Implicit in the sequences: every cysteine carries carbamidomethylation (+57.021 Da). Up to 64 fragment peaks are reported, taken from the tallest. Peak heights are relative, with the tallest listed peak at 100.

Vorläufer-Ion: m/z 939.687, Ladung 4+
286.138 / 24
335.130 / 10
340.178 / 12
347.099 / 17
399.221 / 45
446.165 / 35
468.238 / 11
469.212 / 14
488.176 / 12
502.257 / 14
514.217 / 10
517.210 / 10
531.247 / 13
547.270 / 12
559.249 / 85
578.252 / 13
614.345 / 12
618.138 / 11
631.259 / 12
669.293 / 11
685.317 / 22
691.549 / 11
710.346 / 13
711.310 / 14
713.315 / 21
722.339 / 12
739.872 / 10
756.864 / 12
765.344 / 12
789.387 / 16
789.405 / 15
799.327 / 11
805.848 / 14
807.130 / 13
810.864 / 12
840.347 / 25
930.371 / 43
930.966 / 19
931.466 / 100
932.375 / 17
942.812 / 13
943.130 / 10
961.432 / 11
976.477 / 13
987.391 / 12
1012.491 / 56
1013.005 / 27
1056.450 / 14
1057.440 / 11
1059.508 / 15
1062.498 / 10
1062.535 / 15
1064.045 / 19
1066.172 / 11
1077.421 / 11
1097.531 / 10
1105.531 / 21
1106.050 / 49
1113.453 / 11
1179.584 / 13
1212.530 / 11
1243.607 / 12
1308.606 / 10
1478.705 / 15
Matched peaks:
1243.61  y12
931.47  y18^2+
1013.01  y19^2+
1062.54  y20^2+
1106.05  y21^2+
1179.58  y22^2+
1308.61  y24^2+
942.81  y26^3+
286.14  b3
399.22  b4
559.25  b5
713.32  b7
930.37  b9
1097.53  y21-NH3^2+
Matches: {"ADVLCPGGCPLEEFSVYGN[Deamidated]IVYASVSSICGAAVHR": "less likely"}
Measured neutral mass: 3754.719 Da

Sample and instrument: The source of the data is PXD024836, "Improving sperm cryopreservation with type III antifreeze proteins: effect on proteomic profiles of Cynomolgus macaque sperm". The study asks how antifreeze protein III (AFP III) protects cynomolgus macaque sperm during cryopreservation. Sperm proteomes of three groups were compared: fresh sperm, sperm frozen-thawed without AFP III, and sperm frozen-thawed with 0.1 µg/ml AFP III. Recorded for this sample: organism: Macaca fascicularis; material: sperm. Protein digestion was performed with trypsin. Which instrument? timsTOF Pro.